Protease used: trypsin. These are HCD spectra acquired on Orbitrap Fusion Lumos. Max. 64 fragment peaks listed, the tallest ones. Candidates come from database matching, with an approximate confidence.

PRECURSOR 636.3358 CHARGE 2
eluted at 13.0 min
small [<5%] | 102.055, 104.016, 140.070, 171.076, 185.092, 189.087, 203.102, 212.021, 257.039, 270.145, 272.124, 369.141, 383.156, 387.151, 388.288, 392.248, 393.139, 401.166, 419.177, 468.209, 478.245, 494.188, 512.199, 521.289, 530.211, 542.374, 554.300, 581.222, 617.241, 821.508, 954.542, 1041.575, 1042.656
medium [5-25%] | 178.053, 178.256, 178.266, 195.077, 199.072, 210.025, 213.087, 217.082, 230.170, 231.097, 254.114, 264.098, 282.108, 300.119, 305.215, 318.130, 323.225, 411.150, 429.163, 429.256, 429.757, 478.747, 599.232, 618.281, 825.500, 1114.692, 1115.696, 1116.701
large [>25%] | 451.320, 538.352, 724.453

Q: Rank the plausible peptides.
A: ETSETSVSK[TMTpro] - 0.99

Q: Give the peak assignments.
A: a1 at 102.055, TS-H2O internal at 171.076, TS internal at 189.087, SE-H2O internal at 199.072, a2 at 203.102, b2-H2O at 213.087, SE internal at 217.082, b2 at 231.097, b3-H2O at 300.119, whole tag at 305.215, b3 at 318.130, TSET internal at 419.177, b4-H2O at 429.163, y1 at 451.320, y7²⁺ at 521.289, b5-H2O at 530.211, y2 at 538.352, b6-H2O at 617.241, y4 at 724.453, y5 at 825.500, y6 at 954.542, y7 at 1041.575

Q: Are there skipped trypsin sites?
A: Count: 0.

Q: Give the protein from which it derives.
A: Nascent polypeptide-associated complex subunit alpha, muscle-specific form (Naca, P70670), residues 1702 to 1710.

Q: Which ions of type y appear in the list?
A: y1, y2, y4, y5, y6 and y7.